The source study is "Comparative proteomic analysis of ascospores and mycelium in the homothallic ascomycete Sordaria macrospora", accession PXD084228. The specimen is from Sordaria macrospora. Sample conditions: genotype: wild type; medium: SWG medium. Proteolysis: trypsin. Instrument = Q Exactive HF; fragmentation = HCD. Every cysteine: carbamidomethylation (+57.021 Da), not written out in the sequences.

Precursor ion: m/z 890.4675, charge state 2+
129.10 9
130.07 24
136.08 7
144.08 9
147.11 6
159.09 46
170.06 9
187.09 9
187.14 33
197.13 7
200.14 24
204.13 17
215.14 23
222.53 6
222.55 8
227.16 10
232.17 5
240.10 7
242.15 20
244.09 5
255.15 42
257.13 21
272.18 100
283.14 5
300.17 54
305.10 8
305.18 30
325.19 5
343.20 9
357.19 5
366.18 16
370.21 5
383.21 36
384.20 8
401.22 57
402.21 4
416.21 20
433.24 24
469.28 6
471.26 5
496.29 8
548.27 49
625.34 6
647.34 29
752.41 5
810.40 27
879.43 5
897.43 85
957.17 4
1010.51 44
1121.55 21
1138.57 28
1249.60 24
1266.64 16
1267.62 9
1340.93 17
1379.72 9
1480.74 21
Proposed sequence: WLTLQQISYVDQTGK (prob. 99%)
Modifications: none; Elemental formula: C81H126N20O25; Precursor mass error: +0.1 ppm; Bonds covered: 13 of 14; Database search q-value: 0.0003; Protein's organism: Sordaria macrospora
Assignments:
147.11  y1
204.13  y2
305.18  y3
433.24  y4
548.27  y5
647.34  y6
810.40  y7
897.43  y8
1010.51  y9
1138.57  y10
1266.64  y11
1379.72  y12
300.17  b2
401.22  b3
129.10  y1-H2O
416.21  y4-NH3
1121.55  y10-NH3
1249.60  y11-NH3
383.21  b3-H2O
496.29  b4-H2O
752.41  b6-H2O
272.18  a2
187.14  internal-LT-CO
197.13  internal-LT-H2O
215.14  internal-LT
242.15  internal-LQ
244.09  internal-DQ
257.13  internal-QQ
325.19  internal-TLQ-H2O
343.20  internal-TLQ
370.21  internal-LQQ
136.08  imm Y
159.09  imm W